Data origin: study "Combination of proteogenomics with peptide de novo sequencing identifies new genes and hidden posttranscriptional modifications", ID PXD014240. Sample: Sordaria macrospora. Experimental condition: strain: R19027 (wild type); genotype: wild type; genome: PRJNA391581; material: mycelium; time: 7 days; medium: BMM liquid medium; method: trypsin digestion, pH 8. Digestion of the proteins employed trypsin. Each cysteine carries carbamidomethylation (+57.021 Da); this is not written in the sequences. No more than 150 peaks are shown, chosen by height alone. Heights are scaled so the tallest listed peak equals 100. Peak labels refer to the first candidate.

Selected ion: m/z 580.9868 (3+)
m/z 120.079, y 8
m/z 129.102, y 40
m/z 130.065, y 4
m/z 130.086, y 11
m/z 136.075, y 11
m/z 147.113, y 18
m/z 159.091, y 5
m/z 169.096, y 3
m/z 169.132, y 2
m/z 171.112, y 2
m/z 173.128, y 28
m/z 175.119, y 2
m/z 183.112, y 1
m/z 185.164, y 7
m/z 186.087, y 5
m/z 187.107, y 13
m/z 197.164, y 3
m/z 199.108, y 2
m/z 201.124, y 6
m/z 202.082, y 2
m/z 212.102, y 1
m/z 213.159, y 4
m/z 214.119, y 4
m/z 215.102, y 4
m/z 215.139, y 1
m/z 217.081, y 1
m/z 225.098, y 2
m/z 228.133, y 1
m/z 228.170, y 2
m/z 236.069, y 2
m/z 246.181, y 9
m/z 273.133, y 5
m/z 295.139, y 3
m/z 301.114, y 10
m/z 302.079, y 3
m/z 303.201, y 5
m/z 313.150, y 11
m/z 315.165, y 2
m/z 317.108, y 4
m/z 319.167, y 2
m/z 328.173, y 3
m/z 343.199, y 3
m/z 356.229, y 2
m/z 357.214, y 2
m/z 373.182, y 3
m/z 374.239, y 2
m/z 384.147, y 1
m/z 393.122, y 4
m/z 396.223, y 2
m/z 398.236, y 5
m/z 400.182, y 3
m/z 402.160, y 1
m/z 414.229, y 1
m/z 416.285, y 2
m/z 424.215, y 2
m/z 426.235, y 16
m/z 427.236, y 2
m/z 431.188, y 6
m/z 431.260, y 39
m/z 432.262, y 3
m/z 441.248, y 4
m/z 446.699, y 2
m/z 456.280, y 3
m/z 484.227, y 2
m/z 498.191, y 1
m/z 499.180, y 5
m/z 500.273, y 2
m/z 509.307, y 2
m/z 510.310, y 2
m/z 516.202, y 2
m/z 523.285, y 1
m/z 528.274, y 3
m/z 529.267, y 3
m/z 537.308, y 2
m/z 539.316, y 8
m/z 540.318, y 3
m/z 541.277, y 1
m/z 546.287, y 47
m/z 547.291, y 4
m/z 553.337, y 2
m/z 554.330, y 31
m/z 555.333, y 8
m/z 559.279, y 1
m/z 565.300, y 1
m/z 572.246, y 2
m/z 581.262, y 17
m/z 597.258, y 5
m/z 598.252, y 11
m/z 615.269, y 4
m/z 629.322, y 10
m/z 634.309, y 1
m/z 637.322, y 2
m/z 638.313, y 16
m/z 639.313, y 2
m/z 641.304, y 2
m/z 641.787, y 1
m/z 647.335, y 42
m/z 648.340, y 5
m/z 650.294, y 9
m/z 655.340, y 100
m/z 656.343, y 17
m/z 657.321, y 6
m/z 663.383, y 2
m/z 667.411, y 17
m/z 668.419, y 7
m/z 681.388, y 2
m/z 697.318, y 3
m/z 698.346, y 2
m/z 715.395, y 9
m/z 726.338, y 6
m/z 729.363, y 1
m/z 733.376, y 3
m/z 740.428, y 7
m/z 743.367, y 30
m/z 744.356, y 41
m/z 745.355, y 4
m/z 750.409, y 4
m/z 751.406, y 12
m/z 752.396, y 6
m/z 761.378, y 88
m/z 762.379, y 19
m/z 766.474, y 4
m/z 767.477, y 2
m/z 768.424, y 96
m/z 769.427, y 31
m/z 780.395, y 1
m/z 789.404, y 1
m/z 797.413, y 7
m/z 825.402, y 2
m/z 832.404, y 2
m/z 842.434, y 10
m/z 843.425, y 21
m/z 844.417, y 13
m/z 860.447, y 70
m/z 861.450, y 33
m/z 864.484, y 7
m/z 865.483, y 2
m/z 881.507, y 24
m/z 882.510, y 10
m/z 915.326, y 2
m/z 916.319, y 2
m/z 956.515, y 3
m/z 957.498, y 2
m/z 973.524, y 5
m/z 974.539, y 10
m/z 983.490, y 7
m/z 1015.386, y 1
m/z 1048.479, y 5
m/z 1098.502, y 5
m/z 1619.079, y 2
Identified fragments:
- 129.102: y1-H2O
- 130.086: y1-NH3
- 147.113: y1
- 171.112: internal PT-CO
- 185.164: internal LV-CO
- 186.087: internal GQ
- 187.107: a2
- 199.108: internal PT
- 213.159: internal LV
- 214.119: internal VN
- 215.102: b2
- 217.081: internal TN[Deamidated]
- 228.133: internal NI
- 228.170: y2-H2O
- 246.181: y2
- 295.139: internal PTN-H2O
- 301.114: internal N[Deamidated]GQ
- 313.150: internal PTN
- 315.165: y6-H2O^2
- 319.167: b6-H2O^2
- 328.173: b6^2
- 343.199: b3
- 356.229: y3-H2O
- 357.214: y3-NH3
- 374.239: y3
- 400.182: internal N[Deamidated]GQV
- 402.160: internal TN[Deamidated]GQ
- 414.229: y4-NH3
- 426.235: internal PTNI
- 427.236: internal PTNI M+1
- 431.260: y4
- 432.262: y4 M+1
- 441.248: internal KPTN
- 523.285: b5-H2O
- 529.267: y5-NH3
- 539.316: internal PTNIL
- 540.318: internal PTNIL M+1
- 546.287: y5
- 547.291: y5 M+1
- 629.322: y6-H2O
- 638.313: b6-NH3
- 639.313: b6-NH3 M+1
- 647.335: y6
- 648.340: y6 M+1
- 655.340: b6
- 656.343: b6 M+1
- 740.428: a7
- 743.367: y7-H2O
- 744.356: y7-NH3
- 745.355: y7-NH3 M+1
- 750.409: b7-H2O
- 761.378: y7
- 762.379: y7 M+1
- 768.424: b7
- 769.427: b7 M+1
- 789.404: b15-NH3^2
- 842.434: y8-H2O
- 843.425: y8-NH3
- 860.447: y8
- 861.450: y8 M+1
- 864.484: b8-NH3
- 865.483: b8-NH3 M+1
- 881.507: b8
- 882.510: b8 M+1
- 973.524: y9
What it could be:
- DVKPTNILVNTN[Deamidated]GQVK (very high)
Chemical formula: C75H129N21O26; Calculated mass: 1739.9418 Da; Precursor mass error: -1.8 ppm; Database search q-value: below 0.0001; Source protein: mitogen-activated protein kinase kinase (SMACR_01279, A0A8S8ZUP6); Species: Sordaria macrospora; Precursor neutral mass: 1739.939 Da; Order not fixed by the main ion series: D1-V2, P4-N6